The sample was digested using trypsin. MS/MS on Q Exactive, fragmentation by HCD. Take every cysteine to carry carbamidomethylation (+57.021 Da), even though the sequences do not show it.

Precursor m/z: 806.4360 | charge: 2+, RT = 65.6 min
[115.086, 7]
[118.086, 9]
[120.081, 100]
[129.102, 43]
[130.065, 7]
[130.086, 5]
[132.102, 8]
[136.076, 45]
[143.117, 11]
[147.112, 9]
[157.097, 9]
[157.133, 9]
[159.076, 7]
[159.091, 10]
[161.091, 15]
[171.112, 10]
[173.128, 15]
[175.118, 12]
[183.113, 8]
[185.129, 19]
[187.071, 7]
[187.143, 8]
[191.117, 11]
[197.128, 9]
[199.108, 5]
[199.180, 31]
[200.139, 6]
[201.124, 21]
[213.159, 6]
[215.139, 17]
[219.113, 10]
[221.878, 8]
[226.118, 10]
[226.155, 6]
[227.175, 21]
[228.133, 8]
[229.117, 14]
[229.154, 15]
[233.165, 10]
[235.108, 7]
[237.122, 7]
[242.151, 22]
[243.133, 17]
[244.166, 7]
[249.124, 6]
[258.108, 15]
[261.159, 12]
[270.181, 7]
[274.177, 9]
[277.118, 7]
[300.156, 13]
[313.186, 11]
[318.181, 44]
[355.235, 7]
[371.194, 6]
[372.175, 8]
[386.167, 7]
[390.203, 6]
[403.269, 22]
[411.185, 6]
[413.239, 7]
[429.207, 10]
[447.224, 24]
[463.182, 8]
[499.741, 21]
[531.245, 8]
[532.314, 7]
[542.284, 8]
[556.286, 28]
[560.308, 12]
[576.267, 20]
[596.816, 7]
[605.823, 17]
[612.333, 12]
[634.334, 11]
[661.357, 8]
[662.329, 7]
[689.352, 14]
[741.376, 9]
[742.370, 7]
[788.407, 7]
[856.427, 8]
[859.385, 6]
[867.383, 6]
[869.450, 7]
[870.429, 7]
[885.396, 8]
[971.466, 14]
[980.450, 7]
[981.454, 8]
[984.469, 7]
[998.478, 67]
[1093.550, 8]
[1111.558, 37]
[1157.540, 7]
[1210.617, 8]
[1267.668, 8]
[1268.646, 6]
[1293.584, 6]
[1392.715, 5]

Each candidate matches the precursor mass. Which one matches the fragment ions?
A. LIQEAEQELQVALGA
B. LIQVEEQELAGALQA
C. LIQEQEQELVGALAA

Answer: C
b and y ions matched: 2 for A, 3 for B and 11 for C.

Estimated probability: 0.99
Assignments:
* 161.091 = y2 +AA
* 274.177 = y3 +L
* 227.175 = b2 +LI
* 355.235 = b3 +Q
* 612.333 = b5 +EQ
* 741.376 = b6 +E
* 869.450 = b7 +Q
* 998.478 = b8 +E
* 1111.558 = b9 +L
* 1210.617 = b10 +V
* 1267.668 = b11 +G
* 980.450 = b8-H2O
* 981.454 = b8-NH3
* 1093.550 = b9-H2O
* 199.180 = a2